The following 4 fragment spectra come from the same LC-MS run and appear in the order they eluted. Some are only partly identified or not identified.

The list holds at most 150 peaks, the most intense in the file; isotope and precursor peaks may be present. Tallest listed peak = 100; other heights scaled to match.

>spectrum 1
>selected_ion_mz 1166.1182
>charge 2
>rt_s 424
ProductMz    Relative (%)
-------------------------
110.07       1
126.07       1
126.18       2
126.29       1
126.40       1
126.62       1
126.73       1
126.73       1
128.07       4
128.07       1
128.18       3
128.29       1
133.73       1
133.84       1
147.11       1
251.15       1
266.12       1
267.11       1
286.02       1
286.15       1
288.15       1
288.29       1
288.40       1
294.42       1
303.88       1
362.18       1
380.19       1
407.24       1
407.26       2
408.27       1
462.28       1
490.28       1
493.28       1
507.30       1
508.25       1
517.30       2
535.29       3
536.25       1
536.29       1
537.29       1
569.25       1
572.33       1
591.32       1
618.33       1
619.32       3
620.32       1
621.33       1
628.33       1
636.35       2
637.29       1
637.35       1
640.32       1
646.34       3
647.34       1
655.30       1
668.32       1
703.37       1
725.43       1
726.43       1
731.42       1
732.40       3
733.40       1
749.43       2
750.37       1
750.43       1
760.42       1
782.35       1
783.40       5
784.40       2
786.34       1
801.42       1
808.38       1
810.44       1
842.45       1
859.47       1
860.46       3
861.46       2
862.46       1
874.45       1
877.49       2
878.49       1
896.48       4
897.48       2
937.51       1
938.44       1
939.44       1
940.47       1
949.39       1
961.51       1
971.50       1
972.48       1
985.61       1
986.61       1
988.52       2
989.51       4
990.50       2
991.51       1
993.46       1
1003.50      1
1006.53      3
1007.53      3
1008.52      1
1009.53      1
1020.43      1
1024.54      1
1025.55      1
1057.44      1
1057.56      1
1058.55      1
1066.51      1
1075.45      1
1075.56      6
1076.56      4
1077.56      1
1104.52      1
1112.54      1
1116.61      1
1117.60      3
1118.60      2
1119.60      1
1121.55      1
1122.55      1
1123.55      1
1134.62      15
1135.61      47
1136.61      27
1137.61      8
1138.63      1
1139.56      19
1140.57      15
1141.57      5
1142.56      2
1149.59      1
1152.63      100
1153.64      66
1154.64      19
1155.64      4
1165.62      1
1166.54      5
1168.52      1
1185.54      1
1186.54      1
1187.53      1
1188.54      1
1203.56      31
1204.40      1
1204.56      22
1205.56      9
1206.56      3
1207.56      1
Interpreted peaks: no assignments
Best match: not identified

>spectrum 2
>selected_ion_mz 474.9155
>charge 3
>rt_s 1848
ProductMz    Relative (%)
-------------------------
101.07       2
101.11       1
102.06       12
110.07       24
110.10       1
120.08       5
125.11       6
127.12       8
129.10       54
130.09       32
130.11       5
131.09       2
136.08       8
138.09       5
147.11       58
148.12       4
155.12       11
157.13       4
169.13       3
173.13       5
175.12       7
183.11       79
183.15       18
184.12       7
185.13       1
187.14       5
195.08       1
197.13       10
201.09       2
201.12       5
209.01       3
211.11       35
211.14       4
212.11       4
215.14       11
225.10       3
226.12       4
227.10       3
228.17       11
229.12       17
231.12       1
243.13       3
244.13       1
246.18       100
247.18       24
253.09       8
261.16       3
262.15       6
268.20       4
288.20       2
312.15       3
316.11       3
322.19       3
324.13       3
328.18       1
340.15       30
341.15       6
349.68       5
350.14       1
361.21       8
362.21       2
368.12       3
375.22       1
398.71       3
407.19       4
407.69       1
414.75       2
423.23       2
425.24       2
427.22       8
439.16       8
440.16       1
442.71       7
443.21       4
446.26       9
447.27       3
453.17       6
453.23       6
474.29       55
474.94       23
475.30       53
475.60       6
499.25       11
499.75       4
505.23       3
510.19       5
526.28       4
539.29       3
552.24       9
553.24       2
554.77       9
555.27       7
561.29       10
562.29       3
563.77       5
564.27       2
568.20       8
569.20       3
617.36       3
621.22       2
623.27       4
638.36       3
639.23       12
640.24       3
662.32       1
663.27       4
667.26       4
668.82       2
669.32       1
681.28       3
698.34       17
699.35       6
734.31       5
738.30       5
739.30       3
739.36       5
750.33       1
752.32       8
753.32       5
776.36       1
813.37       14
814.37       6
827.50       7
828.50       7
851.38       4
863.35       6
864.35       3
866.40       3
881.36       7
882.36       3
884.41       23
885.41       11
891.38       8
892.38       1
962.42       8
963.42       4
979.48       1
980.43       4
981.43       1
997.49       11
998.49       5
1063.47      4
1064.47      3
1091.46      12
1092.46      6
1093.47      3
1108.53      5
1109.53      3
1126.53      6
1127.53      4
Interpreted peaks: no assignments
Best match: unidentified

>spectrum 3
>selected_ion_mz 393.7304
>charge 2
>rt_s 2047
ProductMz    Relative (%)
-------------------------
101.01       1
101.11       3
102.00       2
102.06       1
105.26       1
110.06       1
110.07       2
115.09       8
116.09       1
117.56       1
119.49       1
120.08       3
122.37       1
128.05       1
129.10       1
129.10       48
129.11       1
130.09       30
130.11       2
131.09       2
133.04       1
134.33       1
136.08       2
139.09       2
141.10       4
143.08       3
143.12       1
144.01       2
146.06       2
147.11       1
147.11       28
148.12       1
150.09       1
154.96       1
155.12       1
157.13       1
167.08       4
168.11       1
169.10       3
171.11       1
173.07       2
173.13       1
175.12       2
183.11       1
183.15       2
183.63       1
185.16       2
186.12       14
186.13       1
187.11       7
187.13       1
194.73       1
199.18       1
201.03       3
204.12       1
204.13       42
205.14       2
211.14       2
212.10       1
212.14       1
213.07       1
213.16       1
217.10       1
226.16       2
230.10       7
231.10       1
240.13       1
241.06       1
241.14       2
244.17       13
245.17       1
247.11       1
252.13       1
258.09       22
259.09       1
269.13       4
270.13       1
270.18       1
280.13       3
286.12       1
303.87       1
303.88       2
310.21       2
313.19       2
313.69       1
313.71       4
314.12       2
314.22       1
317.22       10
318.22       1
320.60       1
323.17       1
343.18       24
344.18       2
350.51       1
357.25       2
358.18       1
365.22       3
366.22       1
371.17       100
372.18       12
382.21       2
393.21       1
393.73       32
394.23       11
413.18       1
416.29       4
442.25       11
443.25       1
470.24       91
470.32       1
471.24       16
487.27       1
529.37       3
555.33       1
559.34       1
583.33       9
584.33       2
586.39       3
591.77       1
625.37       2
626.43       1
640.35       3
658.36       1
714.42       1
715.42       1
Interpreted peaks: no assignments
Best match: unassigned

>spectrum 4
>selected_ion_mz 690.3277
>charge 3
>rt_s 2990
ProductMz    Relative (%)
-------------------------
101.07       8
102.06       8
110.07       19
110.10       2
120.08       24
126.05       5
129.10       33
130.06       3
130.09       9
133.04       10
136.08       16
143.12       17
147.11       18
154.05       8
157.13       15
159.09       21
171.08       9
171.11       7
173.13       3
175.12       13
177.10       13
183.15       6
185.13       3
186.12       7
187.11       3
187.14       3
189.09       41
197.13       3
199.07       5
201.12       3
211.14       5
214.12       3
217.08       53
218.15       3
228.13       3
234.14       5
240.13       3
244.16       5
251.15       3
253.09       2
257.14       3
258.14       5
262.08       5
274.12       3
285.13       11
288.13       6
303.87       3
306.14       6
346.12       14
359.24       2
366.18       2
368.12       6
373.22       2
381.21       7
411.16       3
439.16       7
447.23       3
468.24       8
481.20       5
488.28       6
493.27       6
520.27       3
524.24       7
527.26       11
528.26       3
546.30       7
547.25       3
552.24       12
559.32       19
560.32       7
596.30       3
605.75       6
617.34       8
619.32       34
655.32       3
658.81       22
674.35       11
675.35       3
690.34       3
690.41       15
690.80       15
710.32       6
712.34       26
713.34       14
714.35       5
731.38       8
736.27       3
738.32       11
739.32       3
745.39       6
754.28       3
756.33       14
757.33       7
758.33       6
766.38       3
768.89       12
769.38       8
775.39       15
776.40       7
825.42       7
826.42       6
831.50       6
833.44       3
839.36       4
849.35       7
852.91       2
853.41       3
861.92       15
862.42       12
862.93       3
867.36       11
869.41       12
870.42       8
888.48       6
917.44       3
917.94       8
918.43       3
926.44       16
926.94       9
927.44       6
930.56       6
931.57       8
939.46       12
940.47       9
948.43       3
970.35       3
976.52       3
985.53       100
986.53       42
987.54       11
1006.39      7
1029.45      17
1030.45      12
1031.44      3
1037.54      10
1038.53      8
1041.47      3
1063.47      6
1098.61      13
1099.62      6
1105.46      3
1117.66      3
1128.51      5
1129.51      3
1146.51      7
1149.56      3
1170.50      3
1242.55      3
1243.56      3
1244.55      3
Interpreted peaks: no assignments
Best match: unknown

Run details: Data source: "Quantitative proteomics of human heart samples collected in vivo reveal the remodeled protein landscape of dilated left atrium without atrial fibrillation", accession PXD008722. Sample organism: Homo sapiens. Proteins were digested with trypsin. Spectra were recorded on Q Exactive using HCD fragmentation.